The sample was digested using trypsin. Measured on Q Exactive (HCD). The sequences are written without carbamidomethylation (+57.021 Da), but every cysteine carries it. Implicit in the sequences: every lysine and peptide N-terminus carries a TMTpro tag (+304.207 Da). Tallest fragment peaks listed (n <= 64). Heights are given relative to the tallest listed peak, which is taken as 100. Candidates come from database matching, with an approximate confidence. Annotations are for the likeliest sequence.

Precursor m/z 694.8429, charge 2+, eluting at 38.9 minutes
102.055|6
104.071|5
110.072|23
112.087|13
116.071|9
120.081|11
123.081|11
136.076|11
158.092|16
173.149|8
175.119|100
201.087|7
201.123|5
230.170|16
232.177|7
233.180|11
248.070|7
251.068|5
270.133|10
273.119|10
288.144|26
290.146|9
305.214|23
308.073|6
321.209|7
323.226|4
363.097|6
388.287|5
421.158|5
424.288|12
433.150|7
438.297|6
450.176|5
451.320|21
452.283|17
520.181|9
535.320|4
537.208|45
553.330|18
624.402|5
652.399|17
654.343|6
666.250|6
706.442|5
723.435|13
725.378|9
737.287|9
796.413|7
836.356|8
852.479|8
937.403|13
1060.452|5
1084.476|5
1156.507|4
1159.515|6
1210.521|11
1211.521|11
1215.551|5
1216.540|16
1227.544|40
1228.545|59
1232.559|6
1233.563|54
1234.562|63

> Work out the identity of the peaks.
102.06 Imm-E
112.09 Imm-R-NH3
120.08 Imm-F
158.09 y1-NH3
175.12 y1
273.12 y2-NH3
290.15 y2
305.21 intact tag
363.10 int SCD
424.29 a1
433.15 y3-NH3
450.18 y3
452.28 b1
520.18 y4-NH3
535.32 b2-H2O
537.21 y4
553.33 b2
624.40 a3
652.40 b3
666.25 y5
723.44 b4
737.29 y6
836.36 y7
852.48 b5
937.40 y8

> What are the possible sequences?
FTVAESCDR (99%)

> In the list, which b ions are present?
b1, b2, b3, b4 and b5.